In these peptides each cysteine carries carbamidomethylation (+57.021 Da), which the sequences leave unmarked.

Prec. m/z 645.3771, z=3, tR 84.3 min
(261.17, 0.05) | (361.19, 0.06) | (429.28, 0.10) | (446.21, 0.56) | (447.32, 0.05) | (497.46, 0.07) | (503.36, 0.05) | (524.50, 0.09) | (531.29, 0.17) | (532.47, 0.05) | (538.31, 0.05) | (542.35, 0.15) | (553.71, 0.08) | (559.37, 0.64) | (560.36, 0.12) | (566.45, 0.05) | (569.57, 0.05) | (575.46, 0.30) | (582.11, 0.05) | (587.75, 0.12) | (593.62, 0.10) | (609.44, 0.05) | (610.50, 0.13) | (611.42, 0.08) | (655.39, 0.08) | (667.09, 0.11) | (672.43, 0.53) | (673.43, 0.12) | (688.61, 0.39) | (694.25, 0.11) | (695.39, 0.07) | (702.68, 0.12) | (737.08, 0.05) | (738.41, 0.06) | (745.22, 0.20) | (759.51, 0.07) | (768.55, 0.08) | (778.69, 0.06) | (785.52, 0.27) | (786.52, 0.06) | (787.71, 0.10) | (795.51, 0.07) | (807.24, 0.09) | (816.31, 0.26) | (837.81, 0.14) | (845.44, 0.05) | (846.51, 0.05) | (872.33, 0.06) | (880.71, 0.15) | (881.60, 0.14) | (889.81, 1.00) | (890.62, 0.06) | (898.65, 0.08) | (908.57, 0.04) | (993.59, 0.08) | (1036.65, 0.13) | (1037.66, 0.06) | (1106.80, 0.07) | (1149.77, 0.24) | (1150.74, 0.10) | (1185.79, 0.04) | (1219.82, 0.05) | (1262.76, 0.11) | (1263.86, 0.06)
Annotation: 261.17 y2 +NK, 446.21 y4 +NA, 559.37 y5 +L, 672.43 y6 +L, 785.52 y7 +L, 898.65 y8 +L, 702.68 y12^2+, 787.71 y14^2+ +GL, 816.31 y15^2+ +G, 889.81 y16^2+ +F, 361.19 b4, 531.29 b6 +GL, 795.51 b8 +YT, 908.57 b9 +L, 1036.65 b10 +Q, 1149.77 b11 +L, 575.46 b11^2+, 1262.76 b12 +L, 688.61 b13^2+ +L, 745.22 b14^2+ +L, 837.81 b16^2+ +NA, 429.28 y4-17, 542.35 y5-17, 655.39 y6-17, 768.55 y7-17, 807.24 y15-18^2+, 566.45 b11-18^2+, 503.36 a6, 880.71 y16-18^2+ or y8-18, 447.32 y4 isotope, 532.47 b6 isotope, 560.36 y5 isotope, 673.43 y6 isotope, 786.52 y7 isotope, 1037.66 b10 isotope, 1150.74 b11 isotope, 1263.86 b12 isotope
Best match: GVFGGLYTLQLLLLNANK
Reliability: confident, 99%
Molecular formula: C91H148N22O24; Monoisotopic mass: 1933.1037 Da; Explained intensity: 77%; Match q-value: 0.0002; Measured neutral mass: 1933.109 Da; Residues the ladder does not order: G1-V2, G5-L6, Y7-T8, N15-A16, N17-K18

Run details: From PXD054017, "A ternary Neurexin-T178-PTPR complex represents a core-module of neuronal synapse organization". Species listed for the study: Mus musculus and Rattus norvegicus. Conditions of this sample: material: brain membrane fraction; treatment: affinity purification with anti-NRX1-3; method: Orbitrap Elite, CID top10. enzyme=trypsin. Ions fragmented via CID. The fragment scans are low resolution (about ±0.5 m/z).